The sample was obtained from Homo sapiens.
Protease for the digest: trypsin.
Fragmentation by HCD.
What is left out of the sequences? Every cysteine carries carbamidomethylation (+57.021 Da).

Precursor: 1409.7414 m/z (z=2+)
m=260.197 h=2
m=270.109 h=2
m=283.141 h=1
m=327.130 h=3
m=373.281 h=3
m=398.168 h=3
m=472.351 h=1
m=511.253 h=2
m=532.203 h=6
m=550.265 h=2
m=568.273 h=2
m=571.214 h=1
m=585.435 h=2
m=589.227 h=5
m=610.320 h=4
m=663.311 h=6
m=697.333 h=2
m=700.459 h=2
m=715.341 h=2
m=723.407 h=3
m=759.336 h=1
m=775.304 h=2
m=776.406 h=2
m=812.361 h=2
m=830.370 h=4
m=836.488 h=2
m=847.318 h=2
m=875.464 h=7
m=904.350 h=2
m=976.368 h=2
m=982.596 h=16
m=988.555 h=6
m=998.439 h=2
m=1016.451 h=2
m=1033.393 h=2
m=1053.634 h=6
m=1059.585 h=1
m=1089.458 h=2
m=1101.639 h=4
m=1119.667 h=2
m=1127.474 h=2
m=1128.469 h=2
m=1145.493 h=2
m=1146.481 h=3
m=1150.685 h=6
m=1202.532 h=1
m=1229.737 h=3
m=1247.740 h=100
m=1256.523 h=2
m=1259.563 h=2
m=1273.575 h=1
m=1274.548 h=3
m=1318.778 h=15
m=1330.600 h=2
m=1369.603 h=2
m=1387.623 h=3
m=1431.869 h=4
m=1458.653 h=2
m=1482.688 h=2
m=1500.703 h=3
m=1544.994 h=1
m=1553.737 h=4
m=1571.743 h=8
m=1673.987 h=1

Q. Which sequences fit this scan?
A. AGLGPGDFDWEELLAPPAPGQDLVILK 0.99

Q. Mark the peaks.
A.
y2 260.197
y3 373.281
y4 472.351
y5 585.435
y6 700.459
y9 982.596
y10 1053.634
y11 1150.685
y12 1247.740
y13 1318.778
y14 1431.869
y16 1673.987
b7 568.273
b8 715.341
b9 830.370
b10 1016.451
b11 1145.493
b13 1387.623
b14 1500.703
b15 1571.743
y12-H2O 1229.737
b7-H2O 550.265
b8-H2O 697.333
b9-H2O 812.361
b10-H2O 998.439
b11-H2O 1127.474
b12-H2O 1256.523
b13-H2O 1369.603
b14-H2O 1482.688
b15-H2O 1553.737
internal PGD 270.109
internal PGQ 283.141
internal GPGD 327.130
internal PGQD 398.168
internal PGQDL 511.253
internal PGDFD 532.203
internal PGQDLV 610.320
b11-H2O M+1 1128.469

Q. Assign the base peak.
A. At m/z 1247.740: y12, corresponding to the last 12 residues (PPAPGQDLVILK), charge 1+.

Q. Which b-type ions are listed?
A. b7, b8, b9, b10, b11, b13, b14 and b15.

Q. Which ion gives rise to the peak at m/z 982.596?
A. What appears at m/z 982.596 is y9, namely the last 9 residues (PGQDLVILK), charge 1+.

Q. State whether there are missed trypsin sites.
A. Zero missed sites.